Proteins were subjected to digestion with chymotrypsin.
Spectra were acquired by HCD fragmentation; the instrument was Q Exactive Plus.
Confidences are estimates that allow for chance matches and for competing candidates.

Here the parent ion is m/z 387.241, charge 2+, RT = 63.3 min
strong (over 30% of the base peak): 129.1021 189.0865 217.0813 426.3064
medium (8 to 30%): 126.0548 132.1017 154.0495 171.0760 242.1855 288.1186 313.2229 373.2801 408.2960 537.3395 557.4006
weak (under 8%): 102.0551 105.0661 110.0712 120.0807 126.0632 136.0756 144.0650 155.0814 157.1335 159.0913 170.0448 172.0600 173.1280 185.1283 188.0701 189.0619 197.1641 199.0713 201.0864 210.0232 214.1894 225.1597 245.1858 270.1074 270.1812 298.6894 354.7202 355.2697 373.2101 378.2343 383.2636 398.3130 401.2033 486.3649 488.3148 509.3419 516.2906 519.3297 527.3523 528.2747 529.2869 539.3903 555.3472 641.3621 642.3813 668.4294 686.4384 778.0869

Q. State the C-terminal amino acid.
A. The residue is leucine or isoleucine (L/I).

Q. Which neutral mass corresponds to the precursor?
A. Multiplying (m/z − 1.00728) by 2 gives a neutral mass of 772.467 Da.

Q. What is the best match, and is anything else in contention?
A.
1) SEAIKIL - 0.99

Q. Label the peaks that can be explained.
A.
immonium E: 102.0551
y1: 132.1017
AI-CO internal: 157.1335
AI internal: 185.1283
a2: 189.0865
b2-H2O: 199.0713
EA internal: 201.0864
IK-CO internal: 214.1894
b2: 217.0813
IK internal: 242.1855
y2: 245.1858
b3-H2O: 270.1074
b3: 288.1186
AIK internal: 313.2229
y3-H2O: 355.2697
a4: 373.2101
y3: 373.2801
precursor-H2O++: 378.2343
b4: 401.2033
AIKI internal: 426.3064
y4: 486.3649
y5: 557.4006
b6: 642.3813
y6-H2O: 668.4294
y6: 686.4384